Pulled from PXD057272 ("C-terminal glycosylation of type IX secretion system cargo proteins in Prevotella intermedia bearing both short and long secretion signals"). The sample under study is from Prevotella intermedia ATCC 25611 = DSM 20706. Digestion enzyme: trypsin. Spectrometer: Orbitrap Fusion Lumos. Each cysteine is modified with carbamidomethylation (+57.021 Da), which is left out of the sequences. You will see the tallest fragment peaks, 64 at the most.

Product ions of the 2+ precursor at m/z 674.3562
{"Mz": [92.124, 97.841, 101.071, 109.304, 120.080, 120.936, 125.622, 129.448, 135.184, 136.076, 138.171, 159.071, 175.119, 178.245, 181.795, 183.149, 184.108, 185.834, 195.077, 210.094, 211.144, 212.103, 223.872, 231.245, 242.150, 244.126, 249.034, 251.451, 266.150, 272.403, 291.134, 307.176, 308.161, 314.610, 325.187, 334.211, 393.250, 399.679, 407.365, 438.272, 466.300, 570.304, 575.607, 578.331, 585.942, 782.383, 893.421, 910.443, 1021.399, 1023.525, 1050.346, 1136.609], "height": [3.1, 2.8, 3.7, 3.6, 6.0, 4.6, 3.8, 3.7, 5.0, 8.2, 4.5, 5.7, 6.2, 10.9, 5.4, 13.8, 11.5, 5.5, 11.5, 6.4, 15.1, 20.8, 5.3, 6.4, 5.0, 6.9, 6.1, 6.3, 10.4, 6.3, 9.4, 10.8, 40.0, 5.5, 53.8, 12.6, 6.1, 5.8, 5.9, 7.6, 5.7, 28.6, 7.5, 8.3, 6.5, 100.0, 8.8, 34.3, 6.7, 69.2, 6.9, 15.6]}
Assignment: NPIIQPDFTFR (confidence 99%)
PTMs: none | Calculated mass: 1346.6983 Da | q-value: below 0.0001
Marked peaks: Imm-Q at 101.071, Imm-F at 120.080, y1 at 175.119, internal PI-CO at 183.149, a2 at 184.108, b2-NH3 at 195.077, internal PI at 211.144, b2 at 212.103, internal IQ at 242.150, b3-H2O at 307.176, b3-NH3 at 308.161, b3 at 325.187, b4 at 438.272, y4 at 570.304, y6 at 782.383, y7-NH3 at 893.421, y7 at 910.443, y8 at 1023.525, y9 at 1136.609